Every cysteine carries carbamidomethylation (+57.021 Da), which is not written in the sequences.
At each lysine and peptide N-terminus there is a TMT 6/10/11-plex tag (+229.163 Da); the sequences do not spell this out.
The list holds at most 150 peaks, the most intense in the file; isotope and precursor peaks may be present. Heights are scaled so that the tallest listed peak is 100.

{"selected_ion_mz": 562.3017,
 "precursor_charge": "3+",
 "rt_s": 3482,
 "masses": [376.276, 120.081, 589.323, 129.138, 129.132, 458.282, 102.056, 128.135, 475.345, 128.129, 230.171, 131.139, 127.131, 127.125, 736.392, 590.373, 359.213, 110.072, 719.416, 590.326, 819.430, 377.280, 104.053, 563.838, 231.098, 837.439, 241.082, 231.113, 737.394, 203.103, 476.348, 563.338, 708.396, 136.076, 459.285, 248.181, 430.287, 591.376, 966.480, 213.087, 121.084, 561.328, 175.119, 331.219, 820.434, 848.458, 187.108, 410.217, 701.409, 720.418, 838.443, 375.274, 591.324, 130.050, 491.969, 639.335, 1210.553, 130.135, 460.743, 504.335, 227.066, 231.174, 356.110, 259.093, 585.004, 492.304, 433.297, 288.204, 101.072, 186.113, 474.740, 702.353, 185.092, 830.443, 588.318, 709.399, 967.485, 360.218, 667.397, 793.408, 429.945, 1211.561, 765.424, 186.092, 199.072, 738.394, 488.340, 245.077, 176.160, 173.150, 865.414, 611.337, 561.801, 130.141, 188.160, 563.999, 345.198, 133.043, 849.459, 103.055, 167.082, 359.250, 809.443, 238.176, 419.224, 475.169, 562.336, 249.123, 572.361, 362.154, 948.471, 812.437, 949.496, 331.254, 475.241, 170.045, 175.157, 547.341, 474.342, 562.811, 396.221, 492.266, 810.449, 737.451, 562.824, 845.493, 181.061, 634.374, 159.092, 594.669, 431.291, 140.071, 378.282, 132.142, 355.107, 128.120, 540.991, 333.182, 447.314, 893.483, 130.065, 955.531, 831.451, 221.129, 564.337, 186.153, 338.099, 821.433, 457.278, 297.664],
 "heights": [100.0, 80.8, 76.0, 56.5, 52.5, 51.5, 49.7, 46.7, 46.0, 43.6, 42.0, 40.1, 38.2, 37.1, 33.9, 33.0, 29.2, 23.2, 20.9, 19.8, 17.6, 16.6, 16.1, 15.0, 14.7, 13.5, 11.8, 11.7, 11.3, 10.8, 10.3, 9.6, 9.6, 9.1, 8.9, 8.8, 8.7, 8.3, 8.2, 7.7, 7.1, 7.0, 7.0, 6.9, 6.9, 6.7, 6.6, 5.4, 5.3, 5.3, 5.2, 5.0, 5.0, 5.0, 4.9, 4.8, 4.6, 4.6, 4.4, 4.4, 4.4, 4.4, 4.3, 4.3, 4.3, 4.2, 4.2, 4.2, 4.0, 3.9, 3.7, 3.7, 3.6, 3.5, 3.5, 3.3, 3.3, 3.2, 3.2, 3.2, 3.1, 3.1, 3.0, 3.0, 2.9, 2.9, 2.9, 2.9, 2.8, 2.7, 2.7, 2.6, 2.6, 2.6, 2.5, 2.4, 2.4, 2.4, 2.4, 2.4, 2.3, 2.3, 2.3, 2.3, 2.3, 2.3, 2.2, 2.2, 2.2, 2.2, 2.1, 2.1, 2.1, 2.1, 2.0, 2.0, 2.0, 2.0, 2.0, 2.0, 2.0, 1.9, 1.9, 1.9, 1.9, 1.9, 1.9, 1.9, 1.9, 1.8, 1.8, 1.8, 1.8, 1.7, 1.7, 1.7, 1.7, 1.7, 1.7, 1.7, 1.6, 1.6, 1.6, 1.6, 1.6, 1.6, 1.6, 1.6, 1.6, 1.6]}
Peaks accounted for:
102.056 → imm. E
104.053 → imm. M
120.081 → imm. F
121.084 → imm. F iso1
127.125 → reporter ion
127.131 → reporter ion
128.129 → reporter ion
128.135 → reporter ion
129.132 → reporter ion
129.138 → reporter ion
130.135 → reporter ion
130.141 → reporter ion
131.139 → reporter ion
132.142 → reporter ion iso1
203.103 → TE-CO internal
213.087 → TE-H2O internal
221.129 → FT-CO internal
227.066 → ED-H2O internal
230.171 → cleaved tag
231.098 → TE internal
231.113 → FT-H2O internal
231.174 → cleaved tag iso1
238.176 → y2^2+
241.082 → EE-H2O internal
245.077 → ED internal
249.123 → FT internal
259.093 → EE internal
331.219 → a1
359.213 → b1
359.250 → y1-NH3
360.218 → b1 iso1
376.276 → y1
377.280 → y1 iso1
378.282 → y1 iso2
430.287 → a2
431.291 → a2 iso1
458.282 → b2
459.285 → b2 iso1
475.169 → TEED internal
475.345 → y2
476.348 → y2 iso1
572.361 → y3-H2O
589.323 → b3
590.326 → b3 iso1
590.373 → y3
591.324 → b3 iso2
591.376 → y3 iso1
701.409 → y4-H2O
708.396 → a4
709.399 → a4 iso1
719.416 → y4
720.418 → y4 iso1
736.392 → b4
737.394 → b4 iso1
738.394 → b4 iso2
809.443 → a5
810.449 → a5 iso1
819.430 → b5-H2O
820.434 → b5-H2O iso1
821.433 → b5-H2O iso2
830.443 → y5-H2O
831.451 → y5-H2O iso1
837.439 → b5
838.443 → b5 iso1
848.458 → y5
849.459 → y5 iso1
948.471 → b6-H2O
966.480 → b6
967.485 → b6 iso1
1210.553 → b8
1211.561 → b8 iso1
Call: EVMFTEEDVK
Confidence: very high, 99%
Also possible: -
Chemical formula: C69[13C]8H123N13[15N]2O24S | Precursor mass error: +2.2 ppm | Bonds covered: 9 of 9 | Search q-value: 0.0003 | Observed mass: 1683.883 Da | Residues whose order the peaks leave open: none

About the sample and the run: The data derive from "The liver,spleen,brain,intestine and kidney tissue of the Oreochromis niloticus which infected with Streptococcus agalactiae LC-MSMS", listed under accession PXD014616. Sample from Oreochromis niloticus niloticus. Tissue lysis in urea/SDS, reduction, alkylation, trypsin digestion, TMT labelling, pooling, high-pH reversed-phase fractionation, then nanoLC C18 with Q Exactive MS/MS (m/z 350-1300). The sample: fraction: 5. Proteolysis: trypsin. Instrument = Q Exactive; fragmentation = HCD.